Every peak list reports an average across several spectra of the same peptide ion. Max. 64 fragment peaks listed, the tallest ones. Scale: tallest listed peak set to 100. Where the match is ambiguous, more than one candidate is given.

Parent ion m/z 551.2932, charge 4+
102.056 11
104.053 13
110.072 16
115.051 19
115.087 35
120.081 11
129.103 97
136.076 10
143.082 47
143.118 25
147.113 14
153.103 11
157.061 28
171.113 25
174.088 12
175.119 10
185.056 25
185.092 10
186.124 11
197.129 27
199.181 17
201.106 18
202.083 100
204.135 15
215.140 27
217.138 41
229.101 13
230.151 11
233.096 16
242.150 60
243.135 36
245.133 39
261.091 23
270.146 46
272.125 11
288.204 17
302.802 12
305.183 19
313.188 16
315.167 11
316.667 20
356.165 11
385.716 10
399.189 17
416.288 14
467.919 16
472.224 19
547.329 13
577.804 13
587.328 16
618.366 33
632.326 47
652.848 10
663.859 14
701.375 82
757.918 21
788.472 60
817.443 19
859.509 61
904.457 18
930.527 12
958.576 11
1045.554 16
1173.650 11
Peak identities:
204.14	y2
305.18	y3
632.33	y6
316.67	y6(2+)
817.44	y8
930.53	y9
1045.55	y10
1173.65	y11
587.33	y11(2+)
652.85	y12(2+)
701.38	y13(2+)
467.92	y13(3+)
757.92	y14(2+)
202.08	b2
315.17	b3
186.12	y2-18
185.06	b2-17
174.09	a2
472.22	int. PMKD
102.06	imm E
104.05	imm M
Sequences that fit:
- SNLEMLLPMKDIGKPTETKG (very high, 99%)
Mods: none; Formula: C95H164N24O31S2; Order not shown by the fragments: S1-N2, E4-L6, G13-K14, P15-E17, K19-G20

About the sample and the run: Taxon: Escherichia coli. For these spectra the fragmentation method was HCD.